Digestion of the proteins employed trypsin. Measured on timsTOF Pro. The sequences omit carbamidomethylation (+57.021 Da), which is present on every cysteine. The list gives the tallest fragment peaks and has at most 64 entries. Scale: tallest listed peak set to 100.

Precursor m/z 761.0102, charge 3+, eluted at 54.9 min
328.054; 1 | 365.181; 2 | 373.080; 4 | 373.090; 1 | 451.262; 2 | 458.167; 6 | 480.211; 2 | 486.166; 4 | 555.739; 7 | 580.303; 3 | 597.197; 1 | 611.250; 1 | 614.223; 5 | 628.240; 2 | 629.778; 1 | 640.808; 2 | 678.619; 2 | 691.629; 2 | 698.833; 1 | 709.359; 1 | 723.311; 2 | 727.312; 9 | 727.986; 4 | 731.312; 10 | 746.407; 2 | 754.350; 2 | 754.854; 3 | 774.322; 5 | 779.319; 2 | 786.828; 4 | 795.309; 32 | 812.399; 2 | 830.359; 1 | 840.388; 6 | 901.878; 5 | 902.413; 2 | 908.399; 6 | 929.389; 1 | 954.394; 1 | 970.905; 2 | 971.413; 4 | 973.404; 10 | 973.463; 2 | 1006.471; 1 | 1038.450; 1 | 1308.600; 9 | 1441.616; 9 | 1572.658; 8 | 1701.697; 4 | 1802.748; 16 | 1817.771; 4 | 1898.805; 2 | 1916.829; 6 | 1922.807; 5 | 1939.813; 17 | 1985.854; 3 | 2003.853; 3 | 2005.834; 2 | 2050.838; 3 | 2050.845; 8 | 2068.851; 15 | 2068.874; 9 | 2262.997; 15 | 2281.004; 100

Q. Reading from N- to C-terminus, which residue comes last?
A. The residue is lysine (K).

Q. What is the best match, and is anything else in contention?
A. VLEHTEMPSFHAQYMDSMK (prob. 99%)

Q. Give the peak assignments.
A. 365.181 y3, 480.211 y4, 555.739 y9++, 580.303 b5, 611.250 y5, 727.986 y18+++, 754.350 b13++, 754.854 b13++ 13C, 774.322 y6, 786.828 y13++, 812.399 a7, 840.388 b7, 901.878 y15++, 973.404 y8, 1006.471 b9-H2O, 1308.600 b11, 1441.616 y12, 1572.658 y13, 1701.697 y14, 1802.748 y15, 1898.805 b16-H2O, 1916.829 b16, 1939.813 y16, 1985.854 b17-H2O, 2003.853 b17, 2050.845 y17-H2O, 2068.851 y17, 2281.004 p